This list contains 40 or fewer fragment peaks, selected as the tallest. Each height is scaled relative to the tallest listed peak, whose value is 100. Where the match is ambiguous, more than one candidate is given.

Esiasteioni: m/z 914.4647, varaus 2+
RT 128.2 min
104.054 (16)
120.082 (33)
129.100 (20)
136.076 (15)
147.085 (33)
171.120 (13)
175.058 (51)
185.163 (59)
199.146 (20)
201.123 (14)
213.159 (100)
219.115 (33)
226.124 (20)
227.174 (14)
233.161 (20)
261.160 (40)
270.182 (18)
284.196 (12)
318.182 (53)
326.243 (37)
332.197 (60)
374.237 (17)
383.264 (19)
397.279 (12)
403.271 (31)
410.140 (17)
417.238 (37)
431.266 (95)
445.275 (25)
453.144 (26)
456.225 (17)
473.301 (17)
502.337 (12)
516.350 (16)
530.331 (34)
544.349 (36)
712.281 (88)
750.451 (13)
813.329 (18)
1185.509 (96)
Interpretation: VIIFAVPGAFTPTC(mmts)SMK, 90%
Mods: methylthio (MMTS) blocking on C14 | Error: +0.8 ppm | Cleavages seen: 6 of 16 | Observed mass: 1826.915 Da
Peaks accounted for: [(104.054, "imm M"), (120.082, "imm F"), (185.163, "a2"), (213.159, "b2"), (318.182, "int(FAV)"), (326.243, "b3"), (332.197, "int(IFA)"), (431.266, "int(IFAV)"), (516.350, "a5"), (544.349, "b5"), (712.281, "y6"), (813.329, "y7"), (1185.509, "y11")]

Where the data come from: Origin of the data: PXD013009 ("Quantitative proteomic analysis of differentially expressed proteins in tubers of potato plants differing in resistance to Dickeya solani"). The origin of the sample is Solanum tuberosum. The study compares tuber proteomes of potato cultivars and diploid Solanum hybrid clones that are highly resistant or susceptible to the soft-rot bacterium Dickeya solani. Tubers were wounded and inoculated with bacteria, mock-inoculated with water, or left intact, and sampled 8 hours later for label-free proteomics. Recorded for this sample: material: tuber tissue. Digestion was done with trypsin. Spectra were acquired on Q Exactive.